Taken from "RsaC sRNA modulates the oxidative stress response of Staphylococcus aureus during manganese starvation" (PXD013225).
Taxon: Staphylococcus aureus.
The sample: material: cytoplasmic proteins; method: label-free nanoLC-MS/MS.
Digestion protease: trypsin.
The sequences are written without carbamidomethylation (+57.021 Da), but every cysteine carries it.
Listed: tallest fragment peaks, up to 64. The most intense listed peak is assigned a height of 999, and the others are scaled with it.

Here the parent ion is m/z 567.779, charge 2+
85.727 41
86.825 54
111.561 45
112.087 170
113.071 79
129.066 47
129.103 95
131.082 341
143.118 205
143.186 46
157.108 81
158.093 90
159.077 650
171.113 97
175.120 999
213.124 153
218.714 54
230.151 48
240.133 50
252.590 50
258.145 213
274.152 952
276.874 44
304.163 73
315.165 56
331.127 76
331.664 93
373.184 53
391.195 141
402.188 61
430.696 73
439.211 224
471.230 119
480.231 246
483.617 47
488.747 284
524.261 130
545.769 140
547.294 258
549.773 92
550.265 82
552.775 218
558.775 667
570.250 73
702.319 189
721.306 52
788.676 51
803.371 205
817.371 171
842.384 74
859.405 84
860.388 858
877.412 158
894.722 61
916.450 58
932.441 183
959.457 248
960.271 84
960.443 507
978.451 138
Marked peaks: 112.087 = immonium R-NH3; 131.082 = a2+; 143.118 = int. AV-CO; 157.108 = y1-H2O+; 158.093 = y1-NH3+; 159.077 = b2+; 171.113 = int. AV; 175.120 = y1+; 230.151 = a3+; 240.133 = b3-H2O+; 258.145 = b3+; 304.163 = y2+; 315.165 = b4+; 331.127 = int. GTGD; 331.664 = y5++; 373.184 = y3-H2O+; 391.195 = y3+; 402.188 = y7-NH3++; 430.696 = y8-NH3++; 439.211 = y8++; 480.231 = y9-NH3++; 488.747 = y9++; 524.261 = y10++; 547.294 = y4+; 558.775 = precursor-H2O++; 570.250 = b7-H2O+; 702.319 = y6-NH3+; 803.371 = y7-NH3+; 859.405 = y8-H2O+; 860.388 = y8-NH3+; 877.412 = y8+; 932.441 = a10+; 959.457 = y9-NH3+; 960.443 = b10+
Best hit: SAVGTGDRSER
Estimated probability: 0.99
Molecular formula: C43H75N17O19 | Theoretical neutral mass: 1133.5425 Da | Matched intensity: 72% | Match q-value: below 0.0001 | Species: Staphylococcus aureus | Neutral mass: 1133.543 Da | Order not fixed by the main ion series: T5-G6